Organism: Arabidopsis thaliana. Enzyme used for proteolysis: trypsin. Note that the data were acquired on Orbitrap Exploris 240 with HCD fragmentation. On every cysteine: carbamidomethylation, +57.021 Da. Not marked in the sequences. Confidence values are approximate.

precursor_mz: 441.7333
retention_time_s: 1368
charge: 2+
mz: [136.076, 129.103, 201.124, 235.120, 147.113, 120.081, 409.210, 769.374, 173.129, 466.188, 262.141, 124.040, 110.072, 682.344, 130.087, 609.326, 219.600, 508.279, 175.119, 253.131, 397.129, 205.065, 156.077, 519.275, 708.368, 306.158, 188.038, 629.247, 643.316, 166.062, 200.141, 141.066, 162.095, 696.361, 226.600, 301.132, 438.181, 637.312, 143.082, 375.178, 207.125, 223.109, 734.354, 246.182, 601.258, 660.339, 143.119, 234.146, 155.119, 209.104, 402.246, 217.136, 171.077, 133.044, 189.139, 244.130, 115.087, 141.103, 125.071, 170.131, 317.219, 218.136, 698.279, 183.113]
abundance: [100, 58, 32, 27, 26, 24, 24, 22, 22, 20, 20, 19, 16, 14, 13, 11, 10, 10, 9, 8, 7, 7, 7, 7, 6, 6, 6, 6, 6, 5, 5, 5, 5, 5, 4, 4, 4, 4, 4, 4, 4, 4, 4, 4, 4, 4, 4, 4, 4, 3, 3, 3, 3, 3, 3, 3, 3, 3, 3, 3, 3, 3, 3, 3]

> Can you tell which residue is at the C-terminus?
K = lysine.

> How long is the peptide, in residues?
8 residues.

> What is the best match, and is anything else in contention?
LSYSDAVK
P(correct): 99%

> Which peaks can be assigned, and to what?
y(1)-H2O: 129.103
y(1)-NH3: 130.087
Y immonium: 136.076
y(1): 147.113
a(2): 173.129
b(2)-H2O: 183.113
b(2): 201.124
y(2): 246.182
y(3): 317.219
y(5): 519.275
y(6): 682.344
y(7): 769.374

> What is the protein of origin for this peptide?
Acclimation of photosynthesis to environment (APE1, A0A219HZL6), residues 153 to 160; it is shared, with other genes numbering 6.

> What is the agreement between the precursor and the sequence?
Calculated m/z: 441.7320; error: +2.9 ppm.

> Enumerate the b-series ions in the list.
b2.